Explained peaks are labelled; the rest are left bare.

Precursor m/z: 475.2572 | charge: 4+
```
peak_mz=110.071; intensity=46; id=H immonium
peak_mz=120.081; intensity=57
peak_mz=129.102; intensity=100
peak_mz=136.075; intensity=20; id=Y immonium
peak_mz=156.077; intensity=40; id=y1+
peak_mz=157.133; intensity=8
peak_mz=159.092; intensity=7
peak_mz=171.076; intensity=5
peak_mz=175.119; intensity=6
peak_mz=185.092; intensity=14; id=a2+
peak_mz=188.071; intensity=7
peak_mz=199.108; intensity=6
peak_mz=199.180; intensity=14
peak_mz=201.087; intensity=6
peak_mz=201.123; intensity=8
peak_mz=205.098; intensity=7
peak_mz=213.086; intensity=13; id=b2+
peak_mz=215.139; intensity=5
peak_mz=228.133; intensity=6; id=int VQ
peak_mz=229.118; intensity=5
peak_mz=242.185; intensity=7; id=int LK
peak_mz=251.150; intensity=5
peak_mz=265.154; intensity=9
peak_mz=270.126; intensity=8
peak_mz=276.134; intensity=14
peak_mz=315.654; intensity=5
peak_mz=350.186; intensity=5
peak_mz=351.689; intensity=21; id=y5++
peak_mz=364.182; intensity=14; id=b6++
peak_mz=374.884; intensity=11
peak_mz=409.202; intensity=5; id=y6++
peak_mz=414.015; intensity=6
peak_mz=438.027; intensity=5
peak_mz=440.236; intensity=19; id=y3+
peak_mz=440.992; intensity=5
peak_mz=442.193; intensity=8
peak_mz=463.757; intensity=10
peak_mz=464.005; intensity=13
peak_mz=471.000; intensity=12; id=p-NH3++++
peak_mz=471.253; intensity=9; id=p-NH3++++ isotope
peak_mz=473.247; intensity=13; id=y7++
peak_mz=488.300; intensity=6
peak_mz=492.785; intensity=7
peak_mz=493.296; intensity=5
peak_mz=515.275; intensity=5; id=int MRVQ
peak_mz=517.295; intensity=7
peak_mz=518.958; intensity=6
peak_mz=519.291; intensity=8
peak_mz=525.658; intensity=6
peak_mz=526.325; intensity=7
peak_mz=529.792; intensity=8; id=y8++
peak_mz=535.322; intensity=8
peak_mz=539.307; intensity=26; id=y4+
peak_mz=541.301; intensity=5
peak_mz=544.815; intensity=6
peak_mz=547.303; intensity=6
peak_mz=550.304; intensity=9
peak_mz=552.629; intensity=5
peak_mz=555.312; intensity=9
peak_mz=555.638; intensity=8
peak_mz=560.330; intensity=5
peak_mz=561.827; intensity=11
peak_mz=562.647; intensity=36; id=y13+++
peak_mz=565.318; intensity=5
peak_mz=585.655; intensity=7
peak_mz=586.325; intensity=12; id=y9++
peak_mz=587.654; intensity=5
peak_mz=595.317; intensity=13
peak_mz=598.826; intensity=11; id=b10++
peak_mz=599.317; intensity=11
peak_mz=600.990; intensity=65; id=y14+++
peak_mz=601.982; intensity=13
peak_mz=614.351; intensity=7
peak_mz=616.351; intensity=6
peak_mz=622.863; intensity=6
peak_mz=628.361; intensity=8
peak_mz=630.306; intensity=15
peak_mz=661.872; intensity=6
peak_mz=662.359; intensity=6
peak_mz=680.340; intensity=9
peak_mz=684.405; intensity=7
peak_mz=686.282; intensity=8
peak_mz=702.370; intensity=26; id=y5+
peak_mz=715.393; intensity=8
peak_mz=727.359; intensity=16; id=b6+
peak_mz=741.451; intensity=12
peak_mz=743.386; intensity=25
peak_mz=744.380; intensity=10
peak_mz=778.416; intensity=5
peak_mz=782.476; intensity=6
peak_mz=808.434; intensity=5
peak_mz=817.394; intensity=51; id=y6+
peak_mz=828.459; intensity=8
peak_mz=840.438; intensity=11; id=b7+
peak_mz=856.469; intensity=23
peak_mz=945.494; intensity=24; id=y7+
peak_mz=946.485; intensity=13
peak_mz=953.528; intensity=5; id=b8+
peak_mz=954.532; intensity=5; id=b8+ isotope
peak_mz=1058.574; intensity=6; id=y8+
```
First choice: PDMRVQILKDYVRQH 99%
Calculated mass: 1896.9992 Da
Precursor error: +0.2 ppm
Bond coverage: 10 of 14
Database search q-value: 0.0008
Protein match: ATP-citrate synthase (ACLY, P53396)
Residues: 983-997
Organism: Homo sapiens

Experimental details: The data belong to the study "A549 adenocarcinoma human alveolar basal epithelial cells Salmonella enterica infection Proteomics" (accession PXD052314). Species listed for the study: Escherichia coli and Homo sapiens. The sample: strain: A549; material: cells. Sample preparation did not include digestion with a protease. Mass spectrometer Orbitrap Exploris 480, fragmentation HCD.